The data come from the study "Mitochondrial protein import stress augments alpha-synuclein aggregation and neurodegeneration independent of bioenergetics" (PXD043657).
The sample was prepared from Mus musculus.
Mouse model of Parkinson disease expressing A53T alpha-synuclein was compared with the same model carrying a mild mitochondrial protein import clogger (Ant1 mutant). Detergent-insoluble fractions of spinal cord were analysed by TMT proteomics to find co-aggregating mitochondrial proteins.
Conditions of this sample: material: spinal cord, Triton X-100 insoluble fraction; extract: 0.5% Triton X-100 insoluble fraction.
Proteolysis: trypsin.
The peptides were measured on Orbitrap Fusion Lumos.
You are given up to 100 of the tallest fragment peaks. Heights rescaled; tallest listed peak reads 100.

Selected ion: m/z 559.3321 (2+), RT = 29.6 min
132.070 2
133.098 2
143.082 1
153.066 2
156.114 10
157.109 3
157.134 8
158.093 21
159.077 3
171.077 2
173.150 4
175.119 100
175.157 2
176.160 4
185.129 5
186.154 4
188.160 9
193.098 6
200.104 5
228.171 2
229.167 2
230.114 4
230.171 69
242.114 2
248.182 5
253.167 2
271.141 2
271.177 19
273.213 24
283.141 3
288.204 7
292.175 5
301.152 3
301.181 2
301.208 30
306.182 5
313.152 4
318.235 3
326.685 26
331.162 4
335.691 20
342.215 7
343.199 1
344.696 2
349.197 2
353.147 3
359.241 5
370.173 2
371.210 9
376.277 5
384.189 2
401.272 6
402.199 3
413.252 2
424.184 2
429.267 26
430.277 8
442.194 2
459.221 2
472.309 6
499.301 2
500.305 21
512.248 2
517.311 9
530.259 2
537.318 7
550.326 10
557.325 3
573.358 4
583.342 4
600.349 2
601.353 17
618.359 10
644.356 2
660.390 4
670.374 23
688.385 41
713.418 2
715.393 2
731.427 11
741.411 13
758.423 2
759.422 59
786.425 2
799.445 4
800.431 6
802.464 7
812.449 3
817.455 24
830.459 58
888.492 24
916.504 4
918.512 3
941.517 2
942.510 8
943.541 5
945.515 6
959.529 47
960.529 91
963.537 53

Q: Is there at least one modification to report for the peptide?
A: Yes (a TMT 6/10/11-plex tag on the N-terminus).

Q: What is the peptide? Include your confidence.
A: [TMT6plex]-AQATSAALR (confidence 99%)

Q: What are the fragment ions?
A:
| m/z | ion |
|---|---|
| 175.119 | y1 |
| 288.204 | y2 |
| 359.241 | y3 |
| 430.277 | y4 |
| 517.311 | y5 |
| 618.359 | y6 |
| 817.455 | y8 |
| 301.208 | b1 |
| 429.267 | b2 |
| 500.305 | b3 |
| 601.353 | b4 |
| 688.385 | b5 |
| 759.422 | b6 |
| 830.459 | b7 |
| 943.541 | b8 |
| 157.109 | y1-H2O |
| 158.093 | y1-NH3 |
| 271.177 | y2-NH3 |
| 342.215 | y3-NH3 |
| 413.252 | y4-NH3 |
| 499.301 | y5-H2O |
| 600.349 | y6-H2O |
| 799.445 | y8-H2O |
| 800.431 | y8-NH3 |
| 583.342 | b4-H2O |
| 670.374 | b5-H2O |
| 741.411 | b6-H2O |
| 812.449 | b7-H2O |
| 273.213 | a1 |
| 401.272 | a2 |
| 472.309 | a3 |
| 573.358 | a4 |
| 660.390 | a5 |
| 731.427 | a6 |
| 802.464 | a7 |
| 550.326 | parent-H2O++ |
| 143.082 | int(AA) |
| 157.134 | int(AL-CO) |
| 159.077 | int(SA) |
| 185.129 | int(AL) |
| 200.104 | int(QA) |
| 230.114 | int(SAA) |
| 283.141 | int(QAT-H2O) |
| 301.152 | int(QAT) |
| 331.162 | int(ATSA) |
| 343.199 | int(SAAL) |
| 230.171 | cleaved tag |

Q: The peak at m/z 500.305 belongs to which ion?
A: m/z: 500.305 | Ion: b3 | Description: the first 3 residues (AQA), charge 1+

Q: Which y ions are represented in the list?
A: y1, y2, y3, y4, y5, y6 and y8.

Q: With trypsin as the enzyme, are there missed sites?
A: No missed cleavages.